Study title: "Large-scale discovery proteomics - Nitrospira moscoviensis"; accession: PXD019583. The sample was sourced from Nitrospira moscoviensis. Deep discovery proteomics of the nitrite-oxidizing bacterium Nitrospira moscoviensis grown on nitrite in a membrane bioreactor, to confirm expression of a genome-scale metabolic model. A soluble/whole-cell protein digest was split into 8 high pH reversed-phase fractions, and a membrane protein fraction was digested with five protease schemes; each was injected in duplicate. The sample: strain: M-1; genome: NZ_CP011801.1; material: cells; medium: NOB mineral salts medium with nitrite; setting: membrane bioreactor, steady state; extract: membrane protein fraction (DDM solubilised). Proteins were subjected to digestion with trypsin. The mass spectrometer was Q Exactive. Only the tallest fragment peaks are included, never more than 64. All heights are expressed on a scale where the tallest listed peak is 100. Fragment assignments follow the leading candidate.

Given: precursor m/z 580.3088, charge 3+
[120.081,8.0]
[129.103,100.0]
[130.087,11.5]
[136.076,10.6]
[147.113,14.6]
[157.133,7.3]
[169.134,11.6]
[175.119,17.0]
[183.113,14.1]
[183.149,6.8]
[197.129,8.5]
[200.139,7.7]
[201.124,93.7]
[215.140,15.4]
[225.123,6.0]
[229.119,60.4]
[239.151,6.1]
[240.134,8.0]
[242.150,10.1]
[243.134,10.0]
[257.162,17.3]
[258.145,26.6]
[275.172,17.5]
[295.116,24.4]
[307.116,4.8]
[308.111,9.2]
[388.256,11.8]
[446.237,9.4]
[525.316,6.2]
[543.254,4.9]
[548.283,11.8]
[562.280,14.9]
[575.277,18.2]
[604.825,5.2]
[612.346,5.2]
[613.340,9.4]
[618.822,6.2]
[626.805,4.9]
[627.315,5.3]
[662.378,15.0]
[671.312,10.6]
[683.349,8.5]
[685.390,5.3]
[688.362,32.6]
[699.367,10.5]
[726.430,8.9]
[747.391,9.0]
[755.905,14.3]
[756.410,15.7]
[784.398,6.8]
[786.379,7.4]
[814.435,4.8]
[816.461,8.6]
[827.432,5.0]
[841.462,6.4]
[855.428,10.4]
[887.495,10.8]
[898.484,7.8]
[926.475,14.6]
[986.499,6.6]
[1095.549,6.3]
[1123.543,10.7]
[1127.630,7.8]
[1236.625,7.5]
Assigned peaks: 129.103 is y1-H2O | 130.087 is y1-NH3 | 147.113 is y1 | 201.124 is a2 | 229.119 is b2 | 257.162 is y2-H2O | 258.145 is y2-NH3 | 275.172 is y2 | 388.256 is y3 | 525.316 is y4 | 604.825 is y10-NH3^2 | 612.346 is y5 | 613.340 is y10^2 | 699.367 is y12^2 | 747.391 is y13-NH3^2 | 755.905 is y13^2 | 756.410 is y13^2 13C
First choice: VELGDTQRDLSHLQK
Probability: 99%
Molecular formula: C73H123N23O26 | Monoisotopic mass: 1737.9010 Da | Share of listed intensity explained: 48% | Backbone bonds with an ion: 8 of 14 | Protein: Putative Cell division protein DivIVA (NITMOv2_0633, A0A0K2G888) | Residues: 113-127 | Taxon: Nitrospira moscoviensis | Precursor neutral mass: 1737.905 Da